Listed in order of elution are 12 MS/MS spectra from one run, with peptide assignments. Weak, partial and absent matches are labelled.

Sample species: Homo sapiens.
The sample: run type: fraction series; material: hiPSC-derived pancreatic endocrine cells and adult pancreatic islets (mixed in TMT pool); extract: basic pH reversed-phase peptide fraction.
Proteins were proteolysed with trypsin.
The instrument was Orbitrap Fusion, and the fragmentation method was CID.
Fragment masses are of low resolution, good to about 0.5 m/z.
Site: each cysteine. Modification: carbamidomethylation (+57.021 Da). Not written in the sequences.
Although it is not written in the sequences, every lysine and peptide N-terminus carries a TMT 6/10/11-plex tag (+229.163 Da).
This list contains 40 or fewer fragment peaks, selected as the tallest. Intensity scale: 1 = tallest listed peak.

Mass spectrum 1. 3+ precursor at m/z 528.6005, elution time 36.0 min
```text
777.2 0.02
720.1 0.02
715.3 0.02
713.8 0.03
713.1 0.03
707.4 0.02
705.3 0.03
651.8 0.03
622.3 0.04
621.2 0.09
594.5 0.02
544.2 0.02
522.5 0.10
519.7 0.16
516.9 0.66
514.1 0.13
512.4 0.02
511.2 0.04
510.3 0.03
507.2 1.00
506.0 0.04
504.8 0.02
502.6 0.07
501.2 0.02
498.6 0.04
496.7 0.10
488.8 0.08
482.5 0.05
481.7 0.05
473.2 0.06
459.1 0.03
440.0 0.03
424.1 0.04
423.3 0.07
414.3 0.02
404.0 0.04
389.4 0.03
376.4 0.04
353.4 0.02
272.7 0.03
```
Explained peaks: y4 (506.0) | y5 +D (621.2) | y6 +V (720.1) | y7 +G (777.2) | b2 +AL (414.3) | b4 +YQ (705.3) | p-H2O+++ (522.5) | y5 M+1 (622.3)
Top candidate: ALYQTGVDNCGR at M+1
Reliability: medium

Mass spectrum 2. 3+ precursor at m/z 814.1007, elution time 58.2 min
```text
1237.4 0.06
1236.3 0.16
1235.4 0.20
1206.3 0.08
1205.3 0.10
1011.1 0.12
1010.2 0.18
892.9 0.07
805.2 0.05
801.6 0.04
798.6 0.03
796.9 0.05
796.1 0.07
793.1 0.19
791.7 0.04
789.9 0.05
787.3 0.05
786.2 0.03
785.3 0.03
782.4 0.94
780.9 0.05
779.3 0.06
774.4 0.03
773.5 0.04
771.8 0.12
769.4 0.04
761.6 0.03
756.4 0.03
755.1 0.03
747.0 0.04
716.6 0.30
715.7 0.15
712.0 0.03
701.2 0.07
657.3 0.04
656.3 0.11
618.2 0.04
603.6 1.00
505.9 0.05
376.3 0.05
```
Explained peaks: y4 (755.1) | y8 (1205.3) | y8++ (603.6) | y14++ (892.9) | b4 (656.3) | b7 +PQQ[Deamidated] (1010.2) | b10 +PGA (1235.4) | b10++ (618.2) | b13++ +PPQ (779.3) | y11++ or b12++ (715.7) | y12-NH3++ or y12-H2O++ (771.8) | b4 M+1 (657.3) | y8 M+1 (1206.3) | b10 M+1 (1236.3)
Top candidate: IGQQPQQ[Deamidated]PGAPPQQDYTK
Reliability: low
Alternatives: IGQQPQ[Deamidated]QPGAPPQQDYTK (very low); IGQQ[Deamidated]PQQPGAPPQQDYTK (very low); IGQ[Deamidated]QPQQPGAPPQQDYTK (very low)

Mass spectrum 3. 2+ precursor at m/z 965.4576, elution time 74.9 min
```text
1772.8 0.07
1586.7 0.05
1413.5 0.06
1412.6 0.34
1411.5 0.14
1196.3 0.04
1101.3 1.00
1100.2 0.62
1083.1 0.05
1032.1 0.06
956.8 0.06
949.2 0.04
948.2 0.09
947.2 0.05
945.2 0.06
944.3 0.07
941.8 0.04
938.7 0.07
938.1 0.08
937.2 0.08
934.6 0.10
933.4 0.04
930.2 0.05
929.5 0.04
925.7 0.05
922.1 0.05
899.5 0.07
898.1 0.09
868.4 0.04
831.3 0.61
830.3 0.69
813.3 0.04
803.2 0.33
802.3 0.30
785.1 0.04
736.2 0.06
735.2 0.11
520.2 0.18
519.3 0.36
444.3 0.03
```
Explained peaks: y5 (519.3) | y8 +PVD (830.3) | b4 (735.2) | b5 +Y (898.1) | b7 +SD (1100.2) | b10 +PVD (1411.5) | y8-NH3 (813.3) | b7-NH3 (1083.1)
Top candidate: DNFEYSDPVDGSISR
Reliability: fairly high
Elemental formula: C80[13C]4H125N20[15N]O31
Theoretical neutral mass: 1928.8955 Da
Precursor mass error: +2.7 ppm
Backbone bonds with an ion: 4 of 14

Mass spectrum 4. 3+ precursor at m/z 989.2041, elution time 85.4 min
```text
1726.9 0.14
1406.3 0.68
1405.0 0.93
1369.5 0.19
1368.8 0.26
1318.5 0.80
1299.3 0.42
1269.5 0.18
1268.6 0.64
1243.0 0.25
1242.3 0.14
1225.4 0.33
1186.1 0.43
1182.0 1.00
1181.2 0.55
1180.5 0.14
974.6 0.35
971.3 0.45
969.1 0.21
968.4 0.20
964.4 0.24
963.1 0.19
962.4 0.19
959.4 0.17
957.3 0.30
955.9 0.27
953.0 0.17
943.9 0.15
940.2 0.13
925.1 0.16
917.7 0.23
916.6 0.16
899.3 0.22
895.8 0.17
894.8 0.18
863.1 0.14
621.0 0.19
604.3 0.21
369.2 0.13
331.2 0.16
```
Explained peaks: y3 +PPR (369.2) | y18 (1726.9) | y24++ (1182.0) | y25++ +S (1225.4) | y26++ +S (1268.6) | y27++ +V (1318.5) | b1 +T (331.2) | b4 +VSS (604.3) | b7 +PPT (899.3) | b18++ (955.9) | b23++ (1186.1) | b24++ +I (1243.0) | b25++ +I (1299.3) | b8-H2O or y9-NH3 (968.4)
Top candidate: TVSSPPTSPRPGSAATVSASTSN[Deamidated]IIPPR
Reliability: very low

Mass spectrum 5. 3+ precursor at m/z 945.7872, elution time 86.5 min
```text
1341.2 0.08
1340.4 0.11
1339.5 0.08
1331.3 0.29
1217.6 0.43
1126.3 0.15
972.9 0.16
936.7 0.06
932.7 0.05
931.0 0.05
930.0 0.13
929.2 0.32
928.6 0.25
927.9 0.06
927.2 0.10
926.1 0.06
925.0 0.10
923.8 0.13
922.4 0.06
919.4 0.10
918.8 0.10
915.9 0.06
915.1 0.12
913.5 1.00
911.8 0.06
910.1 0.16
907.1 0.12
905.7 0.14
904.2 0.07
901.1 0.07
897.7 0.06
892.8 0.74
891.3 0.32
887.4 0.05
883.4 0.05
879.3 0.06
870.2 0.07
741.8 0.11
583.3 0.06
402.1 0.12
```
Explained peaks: y9 (891.3) | y12++ +AYK (741.8) | y20++ (1217.6) | b2 +GN[Deamidated] (402.1) | b13++ (972.9) | b21++ (1331.3) | a7 (919.4)
Top candidate: GN[Deamidated]NNVMSNYEAYKPSTGAMGDR
Reliability: low
Alternatives: GNNNVMSN[Deamidated]YEAYKPSTGAMGDR (very low)

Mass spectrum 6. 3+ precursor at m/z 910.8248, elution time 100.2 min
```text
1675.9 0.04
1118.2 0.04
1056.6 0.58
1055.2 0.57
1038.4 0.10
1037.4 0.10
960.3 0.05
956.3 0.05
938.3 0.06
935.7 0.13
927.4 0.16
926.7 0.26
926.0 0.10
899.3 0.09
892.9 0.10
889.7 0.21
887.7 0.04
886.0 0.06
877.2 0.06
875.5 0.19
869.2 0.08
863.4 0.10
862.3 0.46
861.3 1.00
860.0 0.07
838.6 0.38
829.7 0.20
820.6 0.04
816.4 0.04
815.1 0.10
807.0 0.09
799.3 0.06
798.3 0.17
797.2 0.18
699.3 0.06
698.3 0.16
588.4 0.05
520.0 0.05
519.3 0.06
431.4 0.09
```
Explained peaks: y6 (861.3) | y6++ (431.4) | y7 +V (960.3) | y9 +GT (1118.2) | y15++ (838.6) | y16++ +V (887.7) | b4 (588.4) | b7 +PIA (869.2) | b8 +S (956.3) | b9 +V (1055.2) | b15++ (807.0) | b17++ +GT (886.0) | b18++ +V (935.7) | b8-H2O (938.3) | b9-H2O (1037.4) | y15-NH3++ or y15-H2O++ (829.7) | y6 M+1 (862.3)
Top candidate: TVGTPIASVPGSTNTGTVPGSEKD
Reliability: fairly high
Elemental formula: C111[13C]8H198N28[15N]2O42
Theoretical neutral mass: 2729.4489 Da
Precursor mass error: +1.3 ppm
Backbone bonds with an ion: 7 of 23

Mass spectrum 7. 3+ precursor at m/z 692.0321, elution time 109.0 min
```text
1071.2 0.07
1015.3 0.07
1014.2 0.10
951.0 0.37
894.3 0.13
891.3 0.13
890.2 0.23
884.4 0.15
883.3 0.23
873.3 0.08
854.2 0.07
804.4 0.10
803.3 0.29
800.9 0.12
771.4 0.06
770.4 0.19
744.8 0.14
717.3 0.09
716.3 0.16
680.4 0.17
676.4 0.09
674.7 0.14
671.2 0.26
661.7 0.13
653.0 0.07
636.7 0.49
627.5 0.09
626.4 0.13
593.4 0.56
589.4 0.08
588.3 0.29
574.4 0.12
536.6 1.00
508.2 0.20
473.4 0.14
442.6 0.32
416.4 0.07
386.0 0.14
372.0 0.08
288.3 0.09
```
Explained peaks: y2 +LR (288.3) | y3 +Q (416.4) | y4 +G (473.4) | y5 +N[Deamidated] (588.3) | y6 +Q (716.3) | y7 +S (803.3) | y8 +S (890.2) | y12++ (653.0) | b3 +TEN (574.4) | b4 +P (671.2) | b5 +V (770.4) | b6 +I (883.3) | b8++ +MG (536.6) | b10++ +LS (636.7) | b15++ (894.3) | b16++ +L (951.0) | y8-NH3 (873.3) | y5 M+1 (589.4) | y6 M+1 (717.3) | b5 M+1 (771.4) | y7 M+1 (804.4) | b6 M+1 (884.4) | y8 M+1 (891.3)
Top candidate: TENPVIMGLSSQN[Deamidated]GQLR
Reliability: fairly high
Elemental formula: C84[13C]4H149N24[15N]O30S
Theoretical neutral mass: 2073.0727 Da
Precursor mass error: +0.8 ppm
Backbone bonds with an ion: 13 of 16

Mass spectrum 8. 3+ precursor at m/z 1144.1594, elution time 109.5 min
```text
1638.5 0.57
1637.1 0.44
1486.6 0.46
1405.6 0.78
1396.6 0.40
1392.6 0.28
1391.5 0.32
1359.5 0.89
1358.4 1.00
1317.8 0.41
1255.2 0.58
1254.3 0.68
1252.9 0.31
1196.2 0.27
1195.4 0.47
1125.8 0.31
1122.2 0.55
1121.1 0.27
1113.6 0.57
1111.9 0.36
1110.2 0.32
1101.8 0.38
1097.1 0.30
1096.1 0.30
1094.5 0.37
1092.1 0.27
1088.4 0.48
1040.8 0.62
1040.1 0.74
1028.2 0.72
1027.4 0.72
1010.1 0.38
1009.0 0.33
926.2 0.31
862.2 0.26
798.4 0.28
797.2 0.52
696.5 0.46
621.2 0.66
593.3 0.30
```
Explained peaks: y5 (797.2) | y6 +E (926.2) | y9 +DVN (1254.3) | y10 +H (1391.5) | y17++ (1094.5) | y23++ (1405.6) | b3 +CAC (621.2) | b6 +PSG (862.2) | b10 (1358.4) | b11 +Q (1486.6) | b17++ (1088.4) | b19++ +DV (1195.4) | b20++ +N (1252.9) | a3 (593.3) | y5 M+1 (798.4) | y9 M+1 (1255.2) | b10 M+1 (1359.5) | y10 M+1 (1392.6)
Top candidate: CACPSGFSFDQFSSACHDVNECSSSK at M+1
Reliability: low
Alternatives: CACPSGFSFDQFSSACHDVN[Deamidated]ECSSSK (very low); CACPSGFSFDQ[Deamidated]FSSACHDVNECSSSK (very low)

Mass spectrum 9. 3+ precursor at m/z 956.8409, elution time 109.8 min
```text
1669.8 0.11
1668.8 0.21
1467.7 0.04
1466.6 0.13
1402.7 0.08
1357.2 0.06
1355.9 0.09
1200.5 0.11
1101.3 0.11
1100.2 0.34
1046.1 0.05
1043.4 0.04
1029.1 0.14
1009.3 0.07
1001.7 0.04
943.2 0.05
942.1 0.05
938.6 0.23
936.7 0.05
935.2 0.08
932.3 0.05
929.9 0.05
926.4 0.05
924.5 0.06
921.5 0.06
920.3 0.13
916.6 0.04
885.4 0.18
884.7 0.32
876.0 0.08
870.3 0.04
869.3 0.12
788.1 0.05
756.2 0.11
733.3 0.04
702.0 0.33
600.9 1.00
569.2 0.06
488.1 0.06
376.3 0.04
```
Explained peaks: y1 +K (376.3) | y2 +K (733.3) | y6 (1200.5) | y6++ (600.9) | y8 +SD (1402.7) | y8++ (702.0) | y10++ +GN[Deamidated] (788.1) | y12++ +PP (884.7) | y13++ +A (920.3) | b4 (756.2) | b5 +L (869.3) | b6 +C (1029.1) | b7 +A (1100.2) | b11 (1466.6) | b13 +SD (1668.8) | y12-H2O++ (876.0) | b15-H2O++ (938.6) | b5 M+1 (870.3) | b7 M+1 (1101.3) | b11 M+1 (1467.7) | b13 M+1 (1669.8)
Top candidate: YYAELCAPPGN[Deamidated]SDPEQLKK
Reliability: high
Elemental formula: C120[13C]12H205N26[15N]3O39S
Theoretical neutral mass: 2867.4984 Da
Precursor mass error: +0.9 ppm
Backbone bonds with an ion: 9 of 18

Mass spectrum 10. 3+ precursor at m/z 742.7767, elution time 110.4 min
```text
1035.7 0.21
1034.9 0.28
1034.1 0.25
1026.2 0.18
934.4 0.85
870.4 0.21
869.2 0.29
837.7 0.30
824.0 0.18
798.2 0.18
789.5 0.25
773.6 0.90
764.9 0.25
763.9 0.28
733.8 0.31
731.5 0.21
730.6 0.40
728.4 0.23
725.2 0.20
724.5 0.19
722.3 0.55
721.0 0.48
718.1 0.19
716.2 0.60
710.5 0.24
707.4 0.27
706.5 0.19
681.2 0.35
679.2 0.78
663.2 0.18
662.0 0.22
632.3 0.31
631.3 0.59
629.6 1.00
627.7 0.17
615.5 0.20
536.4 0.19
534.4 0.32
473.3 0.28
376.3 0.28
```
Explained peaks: y1 +K (376.3) | y3 +TG (534.4) | y4 +F (681.2) | y6 +ST (869.2) | b6++ (536.4) | b8++ +GE (629.6) | b9++ +V (679.2) | b10++ +S (722.3) | b11-H2O++ (763.9) | y6 M+1 (870.4)
Top candidate: GKLSVQGEVSTFTGK at M+1
Reliability: high
Elemental formula: C91[13C]12H172N21[15N]3O29
Theoretical neutral mass: 2224.3036 Da
Backbone bonds with an ion: 7 of 14

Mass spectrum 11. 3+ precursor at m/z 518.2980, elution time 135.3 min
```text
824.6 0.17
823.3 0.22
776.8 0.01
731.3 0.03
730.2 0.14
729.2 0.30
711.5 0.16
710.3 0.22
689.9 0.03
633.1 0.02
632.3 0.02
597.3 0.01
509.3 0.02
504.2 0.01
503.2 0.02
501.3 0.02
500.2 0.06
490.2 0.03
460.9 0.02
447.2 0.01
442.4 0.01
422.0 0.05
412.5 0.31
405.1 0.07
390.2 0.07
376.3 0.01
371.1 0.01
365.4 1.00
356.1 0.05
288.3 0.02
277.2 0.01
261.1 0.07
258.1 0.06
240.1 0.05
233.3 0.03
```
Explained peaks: y4 (503.2) | y5 +E (632.3) | y6 +P (729.2) | y6++ (365.4) | b4 (710.3) | b5 +L (823.3) | b5++ (412.5) | y6 M+1 (730.2)
Top candidate: YGFLLPESQIR at M+1
Reliability: high
Elemental formula: C70[13C]4H115N16[15N]O19
Theoretical neutral mass: 1550.8660 Da
Backbone bonds with an ion: 4 of 10

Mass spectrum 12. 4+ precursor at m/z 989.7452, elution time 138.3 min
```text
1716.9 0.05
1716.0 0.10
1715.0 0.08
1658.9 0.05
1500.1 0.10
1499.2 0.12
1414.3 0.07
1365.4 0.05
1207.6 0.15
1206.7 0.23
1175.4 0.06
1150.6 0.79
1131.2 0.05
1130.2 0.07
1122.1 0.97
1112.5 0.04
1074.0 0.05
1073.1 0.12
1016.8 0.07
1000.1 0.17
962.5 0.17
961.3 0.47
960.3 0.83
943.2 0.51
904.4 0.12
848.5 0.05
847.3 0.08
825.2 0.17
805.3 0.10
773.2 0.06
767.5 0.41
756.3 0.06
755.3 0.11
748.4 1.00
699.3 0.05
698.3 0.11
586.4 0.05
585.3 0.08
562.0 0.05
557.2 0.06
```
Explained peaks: y12++ (825.2) | y17++ (1016.8) | y18++ +P[Oxidation] (1073.1) | y19+++ +P (748.4) | y21++ +LG (1206.7) | y24++ +P[Oxidation]GF (1365.4) | y27++ +P[Oxidation]GP (1499.2) | b8 (960.3) | b10 +P[Oxidation]G (1130.2) | y25+++ or b8-NH3 (943.2) | b8 M+1 (961.3) | b10 M+1 (1131.2)
Top candidate: GFP[Oxidation]GDAGLP[Oxidation]GPP[Oxidation]GFLGPP[Oxidation]GPAGTP[Oxidation]GQIDCDTDVKR
Reliability: very low